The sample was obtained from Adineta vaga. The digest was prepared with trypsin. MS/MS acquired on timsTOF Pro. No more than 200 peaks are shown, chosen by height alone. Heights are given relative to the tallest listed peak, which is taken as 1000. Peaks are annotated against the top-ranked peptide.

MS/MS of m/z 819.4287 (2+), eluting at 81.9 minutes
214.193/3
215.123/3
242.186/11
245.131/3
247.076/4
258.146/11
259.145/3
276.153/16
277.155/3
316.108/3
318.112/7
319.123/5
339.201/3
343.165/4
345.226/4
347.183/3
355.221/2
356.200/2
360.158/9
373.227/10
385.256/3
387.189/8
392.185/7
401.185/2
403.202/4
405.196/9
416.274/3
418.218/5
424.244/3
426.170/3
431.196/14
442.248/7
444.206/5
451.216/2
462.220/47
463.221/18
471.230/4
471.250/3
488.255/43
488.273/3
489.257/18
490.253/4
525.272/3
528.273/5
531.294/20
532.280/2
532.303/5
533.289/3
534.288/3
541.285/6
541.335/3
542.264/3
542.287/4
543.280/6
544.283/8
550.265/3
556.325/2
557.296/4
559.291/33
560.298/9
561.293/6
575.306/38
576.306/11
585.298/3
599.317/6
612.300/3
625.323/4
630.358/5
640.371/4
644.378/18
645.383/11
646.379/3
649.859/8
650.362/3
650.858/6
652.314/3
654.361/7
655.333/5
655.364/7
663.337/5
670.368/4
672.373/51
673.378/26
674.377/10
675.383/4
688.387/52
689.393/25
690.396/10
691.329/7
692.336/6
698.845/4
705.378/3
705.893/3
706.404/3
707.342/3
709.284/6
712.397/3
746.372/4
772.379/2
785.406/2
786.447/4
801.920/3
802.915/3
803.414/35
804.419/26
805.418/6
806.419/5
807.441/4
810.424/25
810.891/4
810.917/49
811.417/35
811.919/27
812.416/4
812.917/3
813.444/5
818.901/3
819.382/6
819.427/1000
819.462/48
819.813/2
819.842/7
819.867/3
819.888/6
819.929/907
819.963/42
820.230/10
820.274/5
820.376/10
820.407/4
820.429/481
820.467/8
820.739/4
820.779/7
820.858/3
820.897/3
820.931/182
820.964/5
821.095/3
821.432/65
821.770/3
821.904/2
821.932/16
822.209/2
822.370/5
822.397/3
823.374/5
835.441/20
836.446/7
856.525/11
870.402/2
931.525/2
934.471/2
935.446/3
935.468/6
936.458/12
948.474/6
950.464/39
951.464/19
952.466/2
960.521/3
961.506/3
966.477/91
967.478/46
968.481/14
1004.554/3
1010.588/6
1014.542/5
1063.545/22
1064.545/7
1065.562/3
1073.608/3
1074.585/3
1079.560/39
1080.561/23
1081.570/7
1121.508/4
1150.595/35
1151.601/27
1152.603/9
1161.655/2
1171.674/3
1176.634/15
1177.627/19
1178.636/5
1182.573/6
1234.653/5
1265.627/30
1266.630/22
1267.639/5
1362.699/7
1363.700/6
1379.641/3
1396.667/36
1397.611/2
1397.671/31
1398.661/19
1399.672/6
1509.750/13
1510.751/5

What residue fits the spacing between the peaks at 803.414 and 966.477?
Gap 163.063: tyrosine (Y), residue mass 163.063.

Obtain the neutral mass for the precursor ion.
Taking the proton mass 1.00728 off the m/z and then multiplying by 2 gives 1636.843 Da.

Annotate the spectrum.
276.153: y2 +EK; 405.196: y3 +E; 462.220: y4 +G; 575.306: y5 +L; 688.387: y6 +L; 803.414: y7 +D; 966.477: y8 +Y; 1079.560: y9 +I; 1150.595: y10 +A; 1265.627: y11 +D; 1396.667: y12 +M; 698.845: y12++; 1509.750: y13 +I; 242.186: b2 +KI; 373.227: b3 +M; 488.255: b4 +D; 559.291: b5 +A; 672.373: b6 +I; 835.441: b7 +Y; 418.218: b7++; 950.464: b8 +D; 1063.545: b9 +L; 532.280: b9++; 1176.634: b10 +L; 1362.699: b12 +GE; 746.372: b13++ +E; 258.146: y2-H2O; 387.189: y3-H2O; 444.206: y4-H2O; 557.296: y5-H2O; 785.406: y7-H2O; 948.474: y8-H2O; 1379.641: y12-NH3; 355.221: b3-H2O; 356.200: b3-NH3; 471.230: b4-NH3; 541.285: b5-H2O; 542.264: b5-NH3; 654.361: b6-H2O; 214.193: a2; 531.294: a5; 644.378: a6; 807.441: a7; 810.424: precursor-H2O++; 810.917: precursor-NH3++; 819.427: precursor++; 245.131: internal IM; 247.076: internal MD; 277.155: internal IY; 318.112: internal MDA; 360.158: internal IMD; 431.196: internal IMDA; 463.221: internal DAIY; 489.257: b4 isotope; 532.303: a5 isotope; 560.298: b5 isotope; 576.306: y5 isotope; 645.383: a6 isotope; 673.378: b6 isotope; 674.377: b6 2nd isotope; 675.383: b6 3rd isotope; 689.393: y6 isotope; 690.396: y6 2nd isotope; 804.419: y7 isotope; 805.418: y7 2nd isotope; 806.419: y7 3rd isotope; 811.417: precursor-NH3++ isotope; 811.919: precursor-NH3++ 2nd isotope; 812.416: precursor-NH3++ 3rd isotope; 836.446: b7 isotope; 951.464: b8 isotope; 952.466: b8 2nd isotope; 967.478: y8 isotope; 968.481: y8 2nd isotope; 1064.545: b9 isotope; 1080.561: y9 isotope; 1081.570: y9 2nd isotope; 1151.601: y10 isotope; 1152.603: y10 2nd isotope; 1177.627: b10 isotope; 1178.636: b10 2nd isotope; 1266.630: y11 isotope; 1267.639: y11 2nd isotope; 1363.700: b12 isotope; 1397.671: y12 isotope; 1510.751: y13 isotope

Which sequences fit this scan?
KIMDAIYDLLGEEK (0.99)

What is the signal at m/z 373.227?
Ion: b3. m/z: 373.227. Corresponds to the first 3 residues (KIM), charge 1+.

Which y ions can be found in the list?
y2, y3, y4, y5, y6, y7, y8, y9, y10, y11, y12 and y13.